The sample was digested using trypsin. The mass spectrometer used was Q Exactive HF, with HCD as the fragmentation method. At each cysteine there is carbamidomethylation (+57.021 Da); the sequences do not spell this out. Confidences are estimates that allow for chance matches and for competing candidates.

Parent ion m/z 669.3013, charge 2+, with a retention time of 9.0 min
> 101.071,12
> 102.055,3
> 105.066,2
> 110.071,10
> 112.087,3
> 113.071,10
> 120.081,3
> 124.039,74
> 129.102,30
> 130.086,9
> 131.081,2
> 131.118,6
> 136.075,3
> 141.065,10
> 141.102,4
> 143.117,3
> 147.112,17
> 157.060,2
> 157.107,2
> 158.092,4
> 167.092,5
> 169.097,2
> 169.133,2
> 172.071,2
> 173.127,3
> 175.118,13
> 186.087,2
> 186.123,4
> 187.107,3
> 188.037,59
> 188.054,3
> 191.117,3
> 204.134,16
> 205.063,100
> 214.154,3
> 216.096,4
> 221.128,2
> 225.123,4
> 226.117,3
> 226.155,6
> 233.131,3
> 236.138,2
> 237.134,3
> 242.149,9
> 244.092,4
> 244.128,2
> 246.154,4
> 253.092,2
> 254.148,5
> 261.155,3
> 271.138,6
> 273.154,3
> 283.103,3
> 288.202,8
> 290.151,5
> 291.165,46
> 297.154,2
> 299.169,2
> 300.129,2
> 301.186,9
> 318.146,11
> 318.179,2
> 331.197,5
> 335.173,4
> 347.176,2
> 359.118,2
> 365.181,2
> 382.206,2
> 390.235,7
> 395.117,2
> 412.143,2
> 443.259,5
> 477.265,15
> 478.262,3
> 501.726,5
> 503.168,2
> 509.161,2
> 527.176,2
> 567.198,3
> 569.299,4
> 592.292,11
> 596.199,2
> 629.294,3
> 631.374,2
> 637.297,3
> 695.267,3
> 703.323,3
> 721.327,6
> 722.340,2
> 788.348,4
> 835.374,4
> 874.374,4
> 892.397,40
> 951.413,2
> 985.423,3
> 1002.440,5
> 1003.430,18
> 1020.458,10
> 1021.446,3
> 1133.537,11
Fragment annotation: 147.112: y_1 +K | 204.134: y_2 +G | 291.165: y_3 +S | 390.235: y_4 +V | 477.265: y_5 +S | 592.292: y_6 +D | 721.327: y_7 +E | 835.374: y_8 +N | 892.397: y_9 +G | 1020.458: y_10 +Q | 1133.537: y_11 +I | 205.063: b_2 +GM[Oxidation] | 318.146: b_3 +I | 129.102: y_1-H2O | 130.086: y_1-NH3 | 186.123: y_2-H2O | 187.107: y_2-NH3 | 273.154: y_3-H2O | 703.323: y_7-H2O | 1002.440: y_10-H2O | 1003.430: y_10-NH3 | 501.726: y_10-H2O(2+) | 141.065: b_2-CH4SO | 254.148: b_3-CH4SO | 382.206: b_4-CH4SO | 290.151: a_3 | 158.092: int(QG-CO) | 172.071: int(GN) | 186.087: int(QG) | 214.154: int(IQ-CO) | 216.096: int(NE-CO) | 226.117: int(VSG-H2O) | 242.149: int(IQ) | 244.092: int(NE) | 244.128: int(VSG) | 299.169: int(IQG) | 300.129: int(QGN) | 359.118: int(NED) | 101.071: imm(Q) | 102.055: imm(E)
Suggested sequence: GM[Oxidation]IQGNEDSVSGK, 0.99
Error: -3.6 ppm
Matched intensity: 57%
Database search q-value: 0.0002